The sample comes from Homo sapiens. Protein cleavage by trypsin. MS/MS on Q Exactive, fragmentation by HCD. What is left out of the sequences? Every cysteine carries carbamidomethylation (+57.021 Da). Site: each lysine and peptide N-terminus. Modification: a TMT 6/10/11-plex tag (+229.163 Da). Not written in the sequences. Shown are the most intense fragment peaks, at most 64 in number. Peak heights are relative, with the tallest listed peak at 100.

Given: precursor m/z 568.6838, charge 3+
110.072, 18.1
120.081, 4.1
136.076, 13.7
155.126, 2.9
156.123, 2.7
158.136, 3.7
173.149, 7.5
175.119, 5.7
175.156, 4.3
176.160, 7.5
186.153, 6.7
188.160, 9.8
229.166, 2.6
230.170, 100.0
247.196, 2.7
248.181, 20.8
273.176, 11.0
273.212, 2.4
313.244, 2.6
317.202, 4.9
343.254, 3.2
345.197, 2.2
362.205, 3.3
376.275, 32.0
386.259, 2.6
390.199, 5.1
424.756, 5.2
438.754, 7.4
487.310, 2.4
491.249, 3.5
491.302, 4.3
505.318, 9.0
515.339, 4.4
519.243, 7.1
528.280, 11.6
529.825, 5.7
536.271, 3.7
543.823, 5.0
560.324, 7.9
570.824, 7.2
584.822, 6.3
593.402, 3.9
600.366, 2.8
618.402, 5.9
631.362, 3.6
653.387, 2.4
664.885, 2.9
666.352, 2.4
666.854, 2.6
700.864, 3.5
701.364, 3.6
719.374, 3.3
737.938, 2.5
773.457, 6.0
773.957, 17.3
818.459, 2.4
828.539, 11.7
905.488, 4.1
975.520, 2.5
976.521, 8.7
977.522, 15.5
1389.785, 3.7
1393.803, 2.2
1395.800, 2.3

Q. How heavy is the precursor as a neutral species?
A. It is 1703.030 Da, since (m/z − 1.00728) × 3 gives that value.

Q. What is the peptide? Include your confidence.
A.
1) CEKPLLEK | 99%

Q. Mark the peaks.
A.
mz,ion
230.170,whole tag
362.205,a1
376.275,y1
390.199,b1
438.754,b3++
487.310,y2-H2O
491.249,a2
505.318,y2
519.243,b2
543.823,b5++
593.402,y6++
600.366,b6++
618.402,y3
664.885,b7++
828.539,y5

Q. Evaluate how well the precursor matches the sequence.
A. m/z (calc) = 568.6826; error = +2.1 ppm.

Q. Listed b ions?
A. b1, b2, b3, b5, b6 and b7.

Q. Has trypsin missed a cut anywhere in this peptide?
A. No.